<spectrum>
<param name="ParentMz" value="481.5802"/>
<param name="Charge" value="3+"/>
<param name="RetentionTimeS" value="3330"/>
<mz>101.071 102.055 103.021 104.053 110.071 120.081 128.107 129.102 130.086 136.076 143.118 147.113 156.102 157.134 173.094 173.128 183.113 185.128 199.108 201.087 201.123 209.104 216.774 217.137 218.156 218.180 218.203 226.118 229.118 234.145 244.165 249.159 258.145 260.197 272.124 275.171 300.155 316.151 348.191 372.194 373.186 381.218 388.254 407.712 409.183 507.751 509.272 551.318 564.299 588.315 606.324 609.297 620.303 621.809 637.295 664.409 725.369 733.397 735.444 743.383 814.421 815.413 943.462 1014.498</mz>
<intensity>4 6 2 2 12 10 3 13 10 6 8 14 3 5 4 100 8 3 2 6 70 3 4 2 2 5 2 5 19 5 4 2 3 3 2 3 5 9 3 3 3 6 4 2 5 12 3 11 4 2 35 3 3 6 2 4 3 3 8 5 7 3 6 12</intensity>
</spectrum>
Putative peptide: SLDIAEAHPQFSK - confident
Calculated monoisotopic mass: 1441.7201 Da
Bonds covered: 10 of 12
Stretches of unproven order: S1-L2, Q10-F11
Explained peaks: 101.071 [immonium Q], 102.055 [immonium E], 110.071 [immonium H], 120.081 [immonium F], 129.102 [y1-H2O], 130.086 [y1-NH3], 147.113 [y1], 157.134 [int IA-CO], 173.094 [int AE-CO], 173.128 [a2], 183.113 [b2-H2O], 185.128 [int IA], 201.087 [int AE], 201.123 [b2], 209.104 [int AH], 226.118 [int PQ], 229.118 [int LD], 234.145 [y2], 272.124 [int AEA], 300.155 [int DIA], 316.151 [b3], 372.194 [y6^2], 373.186 [int PQF], 407.712 [y7^2], 409.183 [int AEAH], 507.751 [y9^2], 509.272 [y4], 564.299 [y10^2], 588.315 [y5-H2O], 606.324 [y5], 621.809 [y11^2], 725.369 [y6-H2O], 743.383 [y6], 814.421 [y7], 943.462 [y8], 1014.498 [y9]

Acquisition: The sample under study is from Mus musculus. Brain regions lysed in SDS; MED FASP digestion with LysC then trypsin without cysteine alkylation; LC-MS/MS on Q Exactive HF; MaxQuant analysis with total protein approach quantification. Recorded for this sample: strain: C57BL/10J; extract: SDS lysate, MED FASP LysC and trypsin digest. Cleavage enzyme: trypsin. Run on Q Exactive HF, fragmented with HCD.